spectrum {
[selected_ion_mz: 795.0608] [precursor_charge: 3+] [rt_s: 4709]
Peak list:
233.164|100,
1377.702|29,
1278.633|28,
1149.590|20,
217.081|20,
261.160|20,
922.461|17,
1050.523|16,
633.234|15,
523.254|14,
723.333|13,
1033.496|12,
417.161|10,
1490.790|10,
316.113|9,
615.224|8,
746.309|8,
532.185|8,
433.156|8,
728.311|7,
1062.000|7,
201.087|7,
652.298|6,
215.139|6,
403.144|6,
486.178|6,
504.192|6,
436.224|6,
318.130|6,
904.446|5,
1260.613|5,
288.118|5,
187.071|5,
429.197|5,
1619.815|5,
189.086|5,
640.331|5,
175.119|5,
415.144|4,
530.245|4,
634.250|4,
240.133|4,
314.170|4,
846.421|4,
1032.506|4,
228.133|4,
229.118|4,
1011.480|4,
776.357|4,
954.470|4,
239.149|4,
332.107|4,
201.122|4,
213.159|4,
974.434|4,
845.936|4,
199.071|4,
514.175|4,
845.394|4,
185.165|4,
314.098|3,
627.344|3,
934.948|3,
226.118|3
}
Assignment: none found
Measured neutral mass: 2382.161 Da

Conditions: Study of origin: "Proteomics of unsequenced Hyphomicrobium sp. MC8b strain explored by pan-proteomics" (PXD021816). Species: Hyphomicrobium sp. MC8b. Cell pellets lysed in LDS buffer with bead beating; short SDS-PAGE, single gel band in-gel trypsin digestion; nanoLC C18 90-min gradient on Q Exactive HF, Top20 data-dependent HCD, label-free quantification. Sample details: strain: MC8b; material: cells; medium: mineral minimal medium; time: exponential phase; genome: PRJEB40967. Peptides were produced with trypsin as the protease. Spectra from Q Exactive HF.